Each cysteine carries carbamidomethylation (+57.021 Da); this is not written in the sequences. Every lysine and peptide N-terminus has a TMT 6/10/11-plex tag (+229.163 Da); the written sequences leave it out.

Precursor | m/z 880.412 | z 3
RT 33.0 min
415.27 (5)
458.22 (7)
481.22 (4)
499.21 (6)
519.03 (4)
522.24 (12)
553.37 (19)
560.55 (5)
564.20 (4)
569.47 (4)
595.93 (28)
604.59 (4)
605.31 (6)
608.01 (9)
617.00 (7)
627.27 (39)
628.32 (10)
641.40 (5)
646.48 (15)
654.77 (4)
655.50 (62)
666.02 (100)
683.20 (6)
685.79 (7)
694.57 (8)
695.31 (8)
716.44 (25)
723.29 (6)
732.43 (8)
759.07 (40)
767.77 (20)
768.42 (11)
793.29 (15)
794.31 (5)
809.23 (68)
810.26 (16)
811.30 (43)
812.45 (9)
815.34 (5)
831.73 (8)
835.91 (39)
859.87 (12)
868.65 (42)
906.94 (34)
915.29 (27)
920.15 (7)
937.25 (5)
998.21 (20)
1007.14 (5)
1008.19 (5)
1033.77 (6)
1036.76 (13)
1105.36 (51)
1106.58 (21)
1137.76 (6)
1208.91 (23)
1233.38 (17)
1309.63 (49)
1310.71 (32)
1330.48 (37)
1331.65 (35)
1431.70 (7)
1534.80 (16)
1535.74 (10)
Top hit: GGAPDPSPGATATPGAPAQPSS(ph)PDAR [0.80]; alternatively GGAPDPSPGATATPGAPAQPS(ph)SPDAR [0.20]
Protein match: Zinc finger and BTB domain-containing protein 7A (ZBTB7A, O95365)
Residues: 505-530
Protein's organism: Homo sapiens
Neutral mass: 2638.214 Da
Ions assigned for the leading candidate: 415.27 -> b_3, 458.22 -> y_4, 553.37 -> y_10(2+), 627.27 -> b_5, 628.32 -> b_5 isotope, 646.48 -> b_13-H2O(2+), 655.50 -> b_13(2+), 666.02 -> y_13(2+), 716.44 -> y_14(2+), 723.29 -> b_15-H2O(2+), 732.43 -> b_15(2+), 759.07 -> b_16-H2O(2+), 767.77 -> b_16(2+), 793.29 -> b_7-H2O or y_16-H2O(2+), 809.23 -> y_7, 810.26 -> y_7 isotope, 811.30 -> b_7, 812.45 -> b_7 isotope, 906.94 -> b_19-H2O(2+), 915.29 -> y_19(2+), 937.25 -> y_8, 1007.14 -> y_21(2+), 1105.36 -> y_10, 1233.38 -> y_12, 1309.63 -> b_13, 1310.71 -> b_13 isotope, 1330.48 -> y_13, 1331.65 -> y_13 isotope, 1534.80 -> b_16, 1535.74 -> b_16 isotope

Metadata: Biological source: Homo sapiens. Experimental condition: strain: HEK293T; material: cells; extract: phosphopeptide enrichment (Fe-NTA); fraction: 3. The proteins underwent trypsin digestion. Instrument: Orbitrap Fusion Lumos; fragmentation: CID. Fragment m/z values are accurate only to about 0.5.